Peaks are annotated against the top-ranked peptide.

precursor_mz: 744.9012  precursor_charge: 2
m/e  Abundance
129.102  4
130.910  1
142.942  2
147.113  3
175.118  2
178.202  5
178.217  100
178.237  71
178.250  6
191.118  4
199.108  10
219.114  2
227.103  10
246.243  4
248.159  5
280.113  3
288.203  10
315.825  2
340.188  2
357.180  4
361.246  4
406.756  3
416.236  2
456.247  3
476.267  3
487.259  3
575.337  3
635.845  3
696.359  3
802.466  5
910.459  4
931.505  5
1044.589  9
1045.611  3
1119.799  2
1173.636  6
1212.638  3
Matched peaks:
m/z 147.113: y1
m/z 248.159: y2
m/z 361.246: y3
m/z 476.267: y4
m/z 575.337: y5
m/z 802.466: y7
m/z 931.505: y8
m/z 1044.589: y9
m/z 1173.636: y10
m/z 635.845: y11 2+
m/z 219.114: b2
m/z 129.102: y1-H2O
m/z 191.118: a2
Best candidate: FAPELENLVDITK, 0.99
Modified residues: none
Molecular formula: C68H109N15O22
Precursor mass error: +0.5 ppm
Explained intensity: 17%
Cleavages seen: 10 of 12
Precursor neutral mass: 1487.788 Da

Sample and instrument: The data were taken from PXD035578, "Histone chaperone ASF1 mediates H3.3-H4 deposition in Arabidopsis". Organism(s): Arabidopsis thaliana. Proteolysis was carried out with trypsin. These are HCD spectra.